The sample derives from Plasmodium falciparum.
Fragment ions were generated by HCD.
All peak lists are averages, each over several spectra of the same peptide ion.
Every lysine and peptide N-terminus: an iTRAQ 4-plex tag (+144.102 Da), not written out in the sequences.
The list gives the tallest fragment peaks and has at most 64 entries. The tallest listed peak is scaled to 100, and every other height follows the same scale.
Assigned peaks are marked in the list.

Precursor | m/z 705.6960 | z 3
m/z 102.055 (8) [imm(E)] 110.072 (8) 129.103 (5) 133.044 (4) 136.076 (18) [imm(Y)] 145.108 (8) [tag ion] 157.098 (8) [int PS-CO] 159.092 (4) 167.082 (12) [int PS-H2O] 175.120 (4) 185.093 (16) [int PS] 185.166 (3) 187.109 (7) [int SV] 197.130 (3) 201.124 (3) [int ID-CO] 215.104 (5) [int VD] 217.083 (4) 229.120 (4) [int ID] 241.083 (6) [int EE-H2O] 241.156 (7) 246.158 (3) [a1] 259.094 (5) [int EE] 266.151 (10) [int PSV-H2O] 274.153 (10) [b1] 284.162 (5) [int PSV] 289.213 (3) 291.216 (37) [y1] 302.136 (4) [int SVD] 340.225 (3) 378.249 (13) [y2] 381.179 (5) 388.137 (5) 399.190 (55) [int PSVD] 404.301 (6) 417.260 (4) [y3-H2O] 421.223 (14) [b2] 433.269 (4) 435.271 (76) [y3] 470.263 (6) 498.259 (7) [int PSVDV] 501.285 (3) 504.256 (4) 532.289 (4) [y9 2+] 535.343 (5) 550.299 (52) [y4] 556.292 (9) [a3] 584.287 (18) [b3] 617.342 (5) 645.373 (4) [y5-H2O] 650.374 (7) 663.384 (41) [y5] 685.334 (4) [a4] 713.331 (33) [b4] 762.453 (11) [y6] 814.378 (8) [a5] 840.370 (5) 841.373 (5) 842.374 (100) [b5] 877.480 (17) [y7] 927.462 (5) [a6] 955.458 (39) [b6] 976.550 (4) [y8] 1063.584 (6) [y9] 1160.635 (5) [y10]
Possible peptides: {"EFYEEIPSVDVIDGSK": "high"}
Modifications: only the fixed ones
Elemental formula: C90[13C]6H147N19[15N]2O32
Intensity explained: 87%
Bond coverage: 15 of 15
Residues the ladder does not order: none